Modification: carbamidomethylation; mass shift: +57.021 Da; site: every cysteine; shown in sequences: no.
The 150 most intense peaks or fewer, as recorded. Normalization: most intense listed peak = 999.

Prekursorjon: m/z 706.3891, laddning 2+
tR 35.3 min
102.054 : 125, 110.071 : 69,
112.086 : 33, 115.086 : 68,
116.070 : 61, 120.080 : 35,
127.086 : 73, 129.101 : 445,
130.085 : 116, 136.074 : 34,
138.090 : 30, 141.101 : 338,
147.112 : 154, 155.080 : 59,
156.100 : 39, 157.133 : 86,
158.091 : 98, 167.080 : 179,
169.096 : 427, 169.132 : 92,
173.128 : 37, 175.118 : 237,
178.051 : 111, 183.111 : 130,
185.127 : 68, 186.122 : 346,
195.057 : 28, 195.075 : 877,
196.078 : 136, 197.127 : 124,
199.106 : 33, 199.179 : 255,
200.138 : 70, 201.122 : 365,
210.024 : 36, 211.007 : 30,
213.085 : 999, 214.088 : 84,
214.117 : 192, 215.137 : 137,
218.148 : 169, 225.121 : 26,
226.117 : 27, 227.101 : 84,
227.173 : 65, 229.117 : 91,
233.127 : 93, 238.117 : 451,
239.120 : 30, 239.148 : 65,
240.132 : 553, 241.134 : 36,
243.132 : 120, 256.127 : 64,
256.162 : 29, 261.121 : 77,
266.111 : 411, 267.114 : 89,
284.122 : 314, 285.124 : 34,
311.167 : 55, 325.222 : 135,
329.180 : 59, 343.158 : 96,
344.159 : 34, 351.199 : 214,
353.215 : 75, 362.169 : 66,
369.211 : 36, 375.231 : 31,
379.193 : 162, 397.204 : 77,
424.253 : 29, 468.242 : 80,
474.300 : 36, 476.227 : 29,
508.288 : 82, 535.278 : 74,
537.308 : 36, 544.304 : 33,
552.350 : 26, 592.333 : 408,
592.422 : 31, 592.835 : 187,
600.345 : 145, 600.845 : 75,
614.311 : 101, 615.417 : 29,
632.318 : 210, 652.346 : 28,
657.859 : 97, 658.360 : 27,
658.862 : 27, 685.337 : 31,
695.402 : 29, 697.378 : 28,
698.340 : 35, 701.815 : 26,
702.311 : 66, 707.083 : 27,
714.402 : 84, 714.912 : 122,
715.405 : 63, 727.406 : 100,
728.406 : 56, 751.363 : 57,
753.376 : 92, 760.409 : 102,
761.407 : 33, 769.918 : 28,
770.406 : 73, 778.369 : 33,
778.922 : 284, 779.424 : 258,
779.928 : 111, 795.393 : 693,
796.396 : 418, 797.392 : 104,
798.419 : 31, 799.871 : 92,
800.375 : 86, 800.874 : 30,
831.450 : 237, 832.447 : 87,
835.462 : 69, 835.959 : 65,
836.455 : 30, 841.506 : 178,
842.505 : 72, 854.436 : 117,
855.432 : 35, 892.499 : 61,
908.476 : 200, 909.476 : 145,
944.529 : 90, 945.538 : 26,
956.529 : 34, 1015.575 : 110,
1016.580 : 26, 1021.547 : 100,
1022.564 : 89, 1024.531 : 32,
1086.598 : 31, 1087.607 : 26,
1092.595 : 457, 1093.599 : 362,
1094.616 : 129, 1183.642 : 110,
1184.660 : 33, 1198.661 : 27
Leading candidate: EVPAAIAKGVEEAK
Confidence: confident
PTMs: none | Elemental formula: C62H106N16O21 | Monoisotopic mass: 1410.7718 Da | Intensity explained: 20% | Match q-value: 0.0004 | Measured neutral mass: 1410.764 Da | Stretches of unproven order: E1-V2, G9-V10
Assignments:
  147.112 y1
  218.148 y2
  476.227 y4
  632.318 y6
  760.409 y7
  831.450 y8
  944.529 y9
  1015.575 y10
  508.288 y10 2+
  1086.598 y11
  592.333 y12 2+
  229.117 b2
  397.204 b4
  468.242 b5
  129.101 y1-H2O
  130.085 y1-NH3
  200.138 y2-H2O
  329.180 y3-H2O
  614.311 y6-H2O
  379.193 b4-H2O
  102.054 a1
  201.122 a2
  369.211 a4
  697.378 p-H2O 2+
  592.835 y12 2+ iso1
  761.407 y7 iso1
  832.447 y8 iso1
  945.538 y9 iso1
  1016.580 y10 iso1
  1087.607 y11 iso1

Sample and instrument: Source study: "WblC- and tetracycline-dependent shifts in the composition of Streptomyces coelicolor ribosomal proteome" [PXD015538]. Sample origin: Streptomyces coelicolor A3(2). Experimental condition: strain: A3(2); material: 70S ribosome fraction; genotype: wblC deletion mutant; treatment: tetracycline; dose: 0.25 µg/ml; time: 2 h. Digest: trypsin. Instrument and fragmentation method: Q Exactive, HCD.